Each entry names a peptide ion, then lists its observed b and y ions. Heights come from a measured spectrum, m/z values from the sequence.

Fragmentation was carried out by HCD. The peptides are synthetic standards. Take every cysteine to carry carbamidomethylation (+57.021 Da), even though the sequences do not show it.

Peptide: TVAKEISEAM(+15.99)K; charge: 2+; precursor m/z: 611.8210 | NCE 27
(147.113; 18) y1
(201.123; 48) b2
(272.160; 14) b3
(294.148; 10) y2
(365.185; 22) y3
(400.255; 7) b4
(476.244; 27) y8^2+
(494.228; 8) y4
(511.763; 100) y9^2+
(529.298; 25) b5
(561.297; 13) y10^2+
(581.260; 30) y5
(642.382; 12) b6
(694.344; 28) y6
(823.387; 57) y7
(858.457; 10) b8
(929.494; 11) b9
(951.482; 28) y8
(1022.519; 65) y9
(1076.529; 10) b10

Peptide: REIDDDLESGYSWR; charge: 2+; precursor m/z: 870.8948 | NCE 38
(175.119; 69) y1
(286.151; 16) b2
(361.198; 16) y2
(399.235; 11) b3
(448.230; 9) y3
(493.725; 2) b8^2+
(514.262; 87) b4
(556.754; 3) y9^2+
(611.294; 8) y4
(629.289; 73) b5
(668.315; 13) y5
(744.316; 100) b6
(755.347; 51) y6
(783.839; 2) b13^2+
(857.400; 19) b7
(884.390; 13) y7
(986.443; 30) b8
(997.474; 87) y8
(1073.475; 5) b9
(1112.501; 54) y9
(1130.496; 24) b10
(1227.528; 44) y10
(1293.559; 9) b11
(1342.555; 17) y11
(1380.591; 12) b12
(1455.639; 15) y12
(1566.671; 6) b13
(1584.681; 13) y13

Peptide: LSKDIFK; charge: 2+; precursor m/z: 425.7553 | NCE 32
(147.113; 51) y1
(201.123; 25) b2
(294.181; 26) y2
(325.697; 11) y5^2+
(369.213; 39) y6^2+
(407.265; 17) y3
(444.245; 31) b4
(522.292; 33) y4
(557.329; 8) b5
(650.387; 45) y5
(704.398; 3) b6
(737.419; 100) y6

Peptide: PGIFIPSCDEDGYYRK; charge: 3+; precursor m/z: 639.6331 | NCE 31
(147.113; 2) y1
(155.081; 34) b2
(268.166; 30) b3
(303.214; 3) y2
(315.174; 1) y4^2+
(343.685; 7) y5^2+
(401.198; 3) y6^2+
(415.234; 34) b4
(465.719; 2) y7^2+
(466.277; 5) y3
(523.233; 2) y8^2+
(528.318; 20) b5
(603.248; 7) y9^2+
(625.371; 1) b6
(629.341; 2) y4
(646.764; 9) y10^2+
(695.291; 100) y11^2+
(712.403; 1) b7
(751.833; 12) y12^2+
(801.389; 15) y6
(825.367; 6) y13^2+
(881.909; 1) y14^2+
(910.420; 4) y15^2+
(930.432; 10) y7
(987.460; 1) b9
(1045.458; 10) y8
(1205.489; 6) y9
(1292.521; 8) y10
(1389.574; 19) y11

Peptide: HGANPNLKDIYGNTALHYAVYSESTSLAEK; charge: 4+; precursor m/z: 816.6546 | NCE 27
(147.113; 19) y1
(195.088; 10) b2
(276.155; 10) y2
(296.135; 17) b6^2+
(347.193; 16) y3
(380.168; 26) b4
(460.277; 9) y4
(474.238; 55) b9^2+
(530.780; 32) b10^2+
(547.309; 16) y5
(591.263; 27) b6
(606.308; 73) b17^3+
(612.312; 10) b11^2+
(648.356; 16) y6
(660.662; 57) b18^3+
(684.341; 100) b19^3+
(697.844; 6) b13^2+
(704.347; 62) b7
(717.364; 75) b20^3+
(735.388; 23) y7
(748.368; 8) b14^2+
(771.719; 11) b21^3+
(783.887; 15) b15^2+
(792.881; 34) y14^2+
(800.729; 10) b22^3+
(811.392; 7) y22^3+
(840.429; 36) b16^2+
(864.431; 25) y8
(872.754; 7) b24^3+
(906.437; 9) b25^3+
(908.958; 25) b17^2+
(947.469; 6) b9
(951.463; 58) y9
(992.487; 7) y18^2+
(1020.997; 44) y19^2+
(1026.008; 16) b19^2+
(1042.851; 28) y29^3+
(1075.542; 17) b20^2+
(1102.529; 51) y20^2+
(1114.526; 74) y10
(1157.074; 6) b21^2+
(1159.071; 10) y21^2+
(1213.595; 41) y11
(1216.584; 54) y22^2+
(1280.632; 11) y23^2+
(1280.638; 11) b12
(1284.632; 52) y12
(1447.695; 31) y13
(1584.754; 7) y14